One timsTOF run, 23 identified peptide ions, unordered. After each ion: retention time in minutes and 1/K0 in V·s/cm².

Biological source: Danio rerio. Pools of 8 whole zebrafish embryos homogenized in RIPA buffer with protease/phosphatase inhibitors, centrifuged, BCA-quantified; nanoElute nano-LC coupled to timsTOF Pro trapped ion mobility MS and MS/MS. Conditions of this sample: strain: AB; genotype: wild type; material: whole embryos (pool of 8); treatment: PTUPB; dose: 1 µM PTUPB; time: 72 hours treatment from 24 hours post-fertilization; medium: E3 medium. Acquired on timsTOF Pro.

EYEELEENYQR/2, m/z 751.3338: 41.1 min, 1/K0 0.965
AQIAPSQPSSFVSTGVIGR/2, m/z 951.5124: 57.3 min, 1/K0 1.115
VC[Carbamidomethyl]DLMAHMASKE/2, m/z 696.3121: 67.6 min, 1/K0 0.941
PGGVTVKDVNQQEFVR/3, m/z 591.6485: 62.4 min, 1/K0 0.831
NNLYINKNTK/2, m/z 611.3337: 21.4 min, 1/K0 0.907
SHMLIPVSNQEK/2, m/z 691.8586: 30.0 min, 1/K0 0.957
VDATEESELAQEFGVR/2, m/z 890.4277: 58.5 min, 1/K0 1.049
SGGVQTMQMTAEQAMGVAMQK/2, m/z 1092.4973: 61.2 min, 1/K0 1.178
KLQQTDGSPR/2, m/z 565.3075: 16.0 min, 1/K0 0.837
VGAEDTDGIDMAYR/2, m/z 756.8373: 49.6 min, 1/K0 0.971
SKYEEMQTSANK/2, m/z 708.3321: 19.2 min, 1/K0 0.927
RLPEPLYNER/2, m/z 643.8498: 30.5 min, 1/K0 0.914
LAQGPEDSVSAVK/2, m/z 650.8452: 26.5 min, 1/K0 0.897
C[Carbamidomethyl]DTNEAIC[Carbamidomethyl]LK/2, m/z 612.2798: 27.9 min, 1/K0 0.883
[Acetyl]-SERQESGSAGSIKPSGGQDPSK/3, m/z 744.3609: 20.8 min, 1/K0 0.991
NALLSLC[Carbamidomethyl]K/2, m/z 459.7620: 35.3 min, 1/K0 0.776
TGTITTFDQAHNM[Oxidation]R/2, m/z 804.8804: 25.6 min, 1/K0 1.028
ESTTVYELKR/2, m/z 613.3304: 25.2 min, 1/K0 0.917
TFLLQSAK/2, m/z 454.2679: 33.9 min, 1/K0 0.788
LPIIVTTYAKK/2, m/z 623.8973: 68.0 min, 1/K0 0.919
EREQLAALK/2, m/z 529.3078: 24.2 min, 1/K0 0.835
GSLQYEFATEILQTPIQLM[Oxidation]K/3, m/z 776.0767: 67.5 min, 1/K0 0.890
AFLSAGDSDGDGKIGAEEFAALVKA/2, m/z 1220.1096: 67.9 min, 1/K0 1.238